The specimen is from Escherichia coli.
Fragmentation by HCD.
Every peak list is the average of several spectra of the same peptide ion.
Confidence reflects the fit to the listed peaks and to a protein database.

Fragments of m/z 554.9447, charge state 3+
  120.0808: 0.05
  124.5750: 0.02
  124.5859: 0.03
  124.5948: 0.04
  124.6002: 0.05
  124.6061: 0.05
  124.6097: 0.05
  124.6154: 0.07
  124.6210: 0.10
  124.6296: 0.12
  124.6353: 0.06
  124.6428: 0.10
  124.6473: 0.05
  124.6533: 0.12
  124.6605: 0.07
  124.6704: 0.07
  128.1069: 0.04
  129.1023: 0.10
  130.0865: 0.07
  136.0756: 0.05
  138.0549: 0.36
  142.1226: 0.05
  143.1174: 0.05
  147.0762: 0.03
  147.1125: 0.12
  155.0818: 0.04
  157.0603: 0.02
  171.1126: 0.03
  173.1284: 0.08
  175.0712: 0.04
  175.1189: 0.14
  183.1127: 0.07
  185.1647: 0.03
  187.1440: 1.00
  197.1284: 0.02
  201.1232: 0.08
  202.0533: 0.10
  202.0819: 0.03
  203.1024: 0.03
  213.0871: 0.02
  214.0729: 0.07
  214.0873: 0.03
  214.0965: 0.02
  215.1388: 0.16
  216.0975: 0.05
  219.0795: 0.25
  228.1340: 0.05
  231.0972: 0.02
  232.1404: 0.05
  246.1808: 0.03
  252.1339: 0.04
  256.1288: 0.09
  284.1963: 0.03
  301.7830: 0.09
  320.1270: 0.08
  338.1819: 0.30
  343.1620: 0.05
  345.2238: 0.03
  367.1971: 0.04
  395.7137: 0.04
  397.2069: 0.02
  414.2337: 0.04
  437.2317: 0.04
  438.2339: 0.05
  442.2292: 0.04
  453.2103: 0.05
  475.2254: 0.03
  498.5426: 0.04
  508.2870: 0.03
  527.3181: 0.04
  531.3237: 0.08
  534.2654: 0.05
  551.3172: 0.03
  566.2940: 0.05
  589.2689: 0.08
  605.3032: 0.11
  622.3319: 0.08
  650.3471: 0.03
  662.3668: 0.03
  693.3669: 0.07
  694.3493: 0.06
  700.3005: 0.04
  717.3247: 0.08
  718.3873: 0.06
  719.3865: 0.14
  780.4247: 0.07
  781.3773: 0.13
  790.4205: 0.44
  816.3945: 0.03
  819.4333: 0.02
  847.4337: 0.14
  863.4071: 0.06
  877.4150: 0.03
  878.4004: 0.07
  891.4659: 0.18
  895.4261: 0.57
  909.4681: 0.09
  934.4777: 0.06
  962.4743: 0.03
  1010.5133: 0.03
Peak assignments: y1+ = 175.1189 | y4+ = 475.2254 | y5+ = 589.2689 | y6+ = 717.3247 | y7+ = 816.3945 | b4+ = 534.2654 | b5+ = 605.3032 | b6+ = 718.3873 | b7+ = 847.4337 | y6-NH3+ = 700.3005 | b2-NH3++ = 120.0808 | a7+ = 819.4333 | immonium Y = 136.0756
Assignment: RVYDALEVQNGNER [90%]
Mods: none; Chemical formula: C69H111N23O25; Calculated mass: 1661.8121 Da; Share of listed intensity explained: 10%; Cleavages seen: 8 of 13; Source protein: ATP synthase subunit beta (atpD, P0ABB4); Organism: Escherichia coli; Residues whose order the peaks leave open: R1-D4, G11-E13